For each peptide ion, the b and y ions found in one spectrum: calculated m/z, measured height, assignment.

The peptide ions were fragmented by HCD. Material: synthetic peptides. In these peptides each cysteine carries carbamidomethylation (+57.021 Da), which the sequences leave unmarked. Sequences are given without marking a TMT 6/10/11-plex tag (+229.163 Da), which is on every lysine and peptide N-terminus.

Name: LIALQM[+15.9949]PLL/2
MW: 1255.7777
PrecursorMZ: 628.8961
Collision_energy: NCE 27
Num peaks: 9
245.186 5 y2
342.239 76 y3
456.338 5 b2
489.274 9 y4
527.375 10 b3
640.460 15 b4
768.518 39 b5
914.538 3 y8
915.553 100 b6

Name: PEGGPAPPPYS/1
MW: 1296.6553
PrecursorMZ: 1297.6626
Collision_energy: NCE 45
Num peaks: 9
269.113 18 y2
327.223 3 b1
366.166 37 y3
456.266 59 b2
463.219 54 y4
513.287 63 b3
570.308 100 b4
667.361 26 b5
738.398 7 b6

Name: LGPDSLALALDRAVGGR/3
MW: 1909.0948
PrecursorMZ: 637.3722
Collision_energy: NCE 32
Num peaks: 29
175.119 11 y1
232.140 2 y2
289.162 7 y3
308.188 100 y6 2+
343.254 22 b1
365.701 2 y7 2+
388.230 3 y4
400.276 9 b2
422.243 2 y8 2+
457.762 2 y9 2+
459.267 9 y5
549.823 2 y11 2+
606.365 2 y12 2+
612.355 26 b4
615.369 4 y6
649.881 58 y13 2+
699.387 16 b5
707.394 1 y14 2+
726.425 4 b12 2+
755.920 8 y15 2+
761.943 3 b13 2+
784.431 37 y16 2+
811.477 8 b14 2+
812.472 8 b6
868.499 11 b16 2+
883.509 17 b7
996.593 3 b8
1067.630 2 b9
1295.741 10 b11

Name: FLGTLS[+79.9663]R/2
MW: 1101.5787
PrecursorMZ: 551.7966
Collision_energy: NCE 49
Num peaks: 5
175.119 44 y1
377.239 100 b1
490.323 37 b2
547.344 69 b3
648.392 20 b4

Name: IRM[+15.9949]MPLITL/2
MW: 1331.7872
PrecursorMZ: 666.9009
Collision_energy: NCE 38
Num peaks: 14
132.102 17 y1
233.150 100 y2
343.254 13 b1
346.234 4 y3
389.219 11 b4 2+
437.746 30 b5 2+
494.288 99 b6 2+
499.355 7 b2
550.830 48 b7 2+
556.370 6 y5
601.354 20 b8 2+
777.431 4 b4
987.568 18 b6
1100.652 7 b7

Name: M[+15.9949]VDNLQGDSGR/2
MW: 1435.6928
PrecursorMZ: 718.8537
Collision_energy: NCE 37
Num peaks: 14
175.119 17 y1
232.140 6 y2
319.172 100 y3
377.206 8 b1
491.221 6 y5
591.301 6 b3
619.279 6 y6
705.344 6 b4
732.363 6 y7
818.428 3 b5
846.406 42 y8
961.433 11 y9
1060.502 14 y10
1118.535 3 b8

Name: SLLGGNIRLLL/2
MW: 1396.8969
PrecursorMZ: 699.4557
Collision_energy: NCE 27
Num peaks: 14
245.186 8 y2
317.202 37 b1
430.286 39 b2
520.824 67 b8 2+
543.370 58 b3
577.366 23 b9 2+
600.392 11 b4
633.908 100 b10 2+
657.413 7 b5
771.456 19 b6
855.541 34 y8
884.540 8 b7
968.625 13 y9
1081.709 11 y10

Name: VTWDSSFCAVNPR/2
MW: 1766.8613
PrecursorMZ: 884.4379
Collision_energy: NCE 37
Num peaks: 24
175.119 26 y1
272.172 44 y2
329.239 68 b1
386.215 9 y3
430.286 38 b2
485.283 7 y4
556.320 10 y5
616.366 11 b3
716.351 8 y6
731.393 53 b4
818.425 16 b5
863.419 7 y7
905.457 28 b6
950.451 11 y8
1037.483 100 y9
1052.525 17 b7
1152.510 25 y10
1212.556 16 b8
1283.593 17 b9
1338.590 26 y11
1382.661 9 b10
1439.637 52 y12
1496.704 7 b11
1593.757 10 b12

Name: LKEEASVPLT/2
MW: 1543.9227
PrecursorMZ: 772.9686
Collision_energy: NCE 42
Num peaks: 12
233.150 17 y2
330.202 14 y3
343.254 13 b1
515.321 61 b5 2+
558.837 100 b6 2+
608.371 8 b7 2+
700.512 12 b2
829.555 16 b3
958.597 48 b4
1029.635 41 b5
1116.667 39 b6
1215.735 5 b7

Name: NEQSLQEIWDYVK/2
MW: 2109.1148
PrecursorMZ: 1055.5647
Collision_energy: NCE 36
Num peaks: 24
344.213 23 b1
376.276 73 y1
473.256 38 b2
475.344 26 y2
601.314 41 b3
638.407 100 y3
688.346 48 b4
753.434 34 y4
801.430 39 b5
929.489 51 b6
939.514 57 y5
1052.598 27 y6
1058.532 90 b7
1171.616 50 b8
1181.640 18 y7
1309.699 15 y8
1357.695 8 b9
1422.783 10 y9
1472.722 41 b10
1509.815 12 y10
1635.785 10 b11
1637.874 5 y11
1734.854 7 b12
1766.916 4 y12

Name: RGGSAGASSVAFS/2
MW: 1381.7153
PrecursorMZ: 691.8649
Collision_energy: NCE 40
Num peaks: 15
253.118 20 y2
358.206 4 b6 2+
386.271 5 b1
393.725 13 b7 2+
437.241 38 b8 2+
480.757 100 b9 2+
530.291 36 b10 2+
565.809 24 b11 2+
658.383 1 b5
715.405 3 b6
786.442 5 b7
873.474 6 b8
960.506 22 b9
1059.574 6 b10
1130.612 7 b11

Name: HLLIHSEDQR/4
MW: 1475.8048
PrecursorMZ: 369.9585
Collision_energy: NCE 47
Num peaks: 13
175.119 32 y1
184.118 10 b1 2+
240.660 2 b2 2+
303.178 82 y2
367.229 100 b1
386.173 2 y6 2+
418.204 5 y3
480.313 43 b2
547.247 3 y4
593.397 14 b3
634.279 10 y5
706.481 2 b4
771.338 1 y6